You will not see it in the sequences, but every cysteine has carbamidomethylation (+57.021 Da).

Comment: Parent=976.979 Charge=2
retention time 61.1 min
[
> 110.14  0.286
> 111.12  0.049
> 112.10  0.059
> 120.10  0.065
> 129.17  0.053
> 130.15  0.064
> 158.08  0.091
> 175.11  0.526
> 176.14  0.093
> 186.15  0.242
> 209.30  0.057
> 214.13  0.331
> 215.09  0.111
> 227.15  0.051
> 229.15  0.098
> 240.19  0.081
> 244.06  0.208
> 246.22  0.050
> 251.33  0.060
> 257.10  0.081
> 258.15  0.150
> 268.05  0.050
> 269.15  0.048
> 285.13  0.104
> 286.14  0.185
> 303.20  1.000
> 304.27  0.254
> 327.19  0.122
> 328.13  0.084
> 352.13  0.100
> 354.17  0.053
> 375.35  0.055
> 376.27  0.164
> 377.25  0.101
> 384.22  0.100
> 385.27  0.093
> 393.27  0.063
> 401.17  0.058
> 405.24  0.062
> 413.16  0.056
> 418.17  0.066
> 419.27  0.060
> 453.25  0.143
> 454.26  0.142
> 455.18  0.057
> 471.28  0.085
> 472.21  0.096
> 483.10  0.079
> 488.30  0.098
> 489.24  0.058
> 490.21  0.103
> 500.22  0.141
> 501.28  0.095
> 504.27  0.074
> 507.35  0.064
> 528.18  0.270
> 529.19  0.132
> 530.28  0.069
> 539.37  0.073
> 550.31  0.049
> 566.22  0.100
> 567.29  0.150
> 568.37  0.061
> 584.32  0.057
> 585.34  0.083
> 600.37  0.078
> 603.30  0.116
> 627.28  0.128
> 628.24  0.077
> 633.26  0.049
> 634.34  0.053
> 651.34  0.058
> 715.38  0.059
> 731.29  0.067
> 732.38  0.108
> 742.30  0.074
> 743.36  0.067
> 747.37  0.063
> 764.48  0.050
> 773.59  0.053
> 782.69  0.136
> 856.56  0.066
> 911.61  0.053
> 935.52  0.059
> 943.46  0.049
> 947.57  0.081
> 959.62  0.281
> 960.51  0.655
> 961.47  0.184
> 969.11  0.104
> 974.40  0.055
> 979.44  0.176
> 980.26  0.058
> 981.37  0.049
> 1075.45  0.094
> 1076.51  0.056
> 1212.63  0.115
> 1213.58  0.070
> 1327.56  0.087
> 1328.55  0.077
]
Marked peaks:
| m/z | ion |
|---|---|
| 175.11 | y1 |
| 303.20 | y2 |
| 418.17 | y3 |
| 731.29 | y6 |
| 244.06 | b2 |
| 528.18 | b4 |
| 627.28 | b5 |
| 742.30 | b6 |
| 158.08 | y1-NH3 |
| 285.13 | y2-H2O |
| 286.14 | y2-NH3 |
| 401.17 | y3-NH3 |
| 227.15 | b2-NH3 |
| 500.22 | a4 |
| 110.14 | imm H |
| 120.10 | imm F |
ID: DQFHVDHTELSLIDQR
Reliability: 99%
Could also be: -
Calculated mass: 1951.9388 Da; Cleavages seen: 8 of 15; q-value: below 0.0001; Protein match: Uncharacterized protein (SPN3US_0038, G5DED1); Location: 116-131; Neutral mass: 1951.943 Da; Stretches of unproven order: D1-Q2, F3-H4, H7-L10, S11-I13

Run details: This sample is of Salmonella phage SPN3US origin. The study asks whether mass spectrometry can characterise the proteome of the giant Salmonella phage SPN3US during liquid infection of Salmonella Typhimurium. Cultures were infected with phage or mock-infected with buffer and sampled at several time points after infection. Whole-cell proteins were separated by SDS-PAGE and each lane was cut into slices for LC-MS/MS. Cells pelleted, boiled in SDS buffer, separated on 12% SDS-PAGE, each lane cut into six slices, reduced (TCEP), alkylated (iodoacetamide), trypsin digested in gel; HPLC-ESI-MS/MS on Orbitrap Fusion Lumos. Conditions of this sample: material: cells; medium: M9CA medium with glucose. Proteins were digested with trypsin. Acquisition instrument: Orbitrap Fusion Lumos. Fragment m/z values are accurate only to about 0.5.